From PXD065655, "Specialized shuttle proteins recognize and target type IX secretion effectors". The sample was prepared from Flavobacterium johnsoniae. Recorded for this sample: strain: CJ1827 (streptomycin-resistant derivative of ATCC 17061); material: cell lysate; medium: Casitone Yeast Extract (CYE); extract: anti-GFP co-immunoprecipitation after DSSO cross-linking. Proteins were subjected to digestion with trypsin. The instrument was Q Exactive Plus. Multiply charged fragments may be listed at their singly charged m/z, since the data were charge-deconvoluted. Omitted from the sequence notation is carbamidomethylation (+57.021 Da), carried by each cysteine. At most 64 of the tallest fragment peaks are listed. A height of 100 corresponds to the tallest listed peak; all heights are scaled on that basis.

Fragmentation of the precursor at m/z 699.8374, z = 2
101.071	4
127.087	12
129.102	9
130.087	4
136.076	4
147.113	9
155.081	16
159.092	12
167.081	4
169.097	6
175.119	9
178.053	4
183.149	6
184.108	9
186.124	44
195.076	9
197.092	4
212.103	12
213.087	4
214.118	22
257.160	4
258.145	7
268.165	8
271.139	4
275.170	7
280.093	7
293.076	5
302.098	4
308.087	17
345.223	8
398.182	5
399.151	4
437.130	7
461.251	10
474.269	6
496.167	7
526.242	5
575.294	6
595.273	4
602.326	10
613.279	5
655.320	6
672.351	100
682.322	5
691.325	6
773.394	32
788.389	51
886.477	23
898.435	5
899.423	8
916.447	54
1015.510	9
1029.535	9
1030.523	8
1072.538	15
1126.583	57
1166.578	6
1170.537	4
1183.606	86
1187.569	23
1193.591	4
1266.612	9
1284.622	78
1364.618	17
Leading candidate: NPN[Deamidated]GELTPNWQK, secure, 99%
Theoretical neutral mass: 1397.6575 Da | Cleavages seen: 10 of 11 | Residues whose order the peaks leave open: G4-E5
Fragment assignments:
101.071 → imm. Q
129.102 → y1-H2O
130.087 → y1-NH3
147.113 → y1
159.092 → imm. W
184.108 → a2
195.076 → b2-NH3
212.103 → b2
213.087 → int. PN[Deamidated]
257.160 → y2-H2O
258.145 → y2-NH3
275.170 → y2
302.098 → int. N[Deamidated]GE
398.182 → int. PNW
399.151 → int. PN[Deamidated]GE
461.251 → y3
496.167 → b5-NH3
526.242 → int. PNWQ
575.294 → y4
613.279 → int. PN[Deamidated]GELT
655.320 → y5-NH3
672.351 → y5
691.325 → precursor-NH3++
773.394 → y6
886.477 → y7
1072.538 → y9
1170.537 → y10-NH3
1187.569 → y10
1266.612 → y11-H2O
1284.622 → y11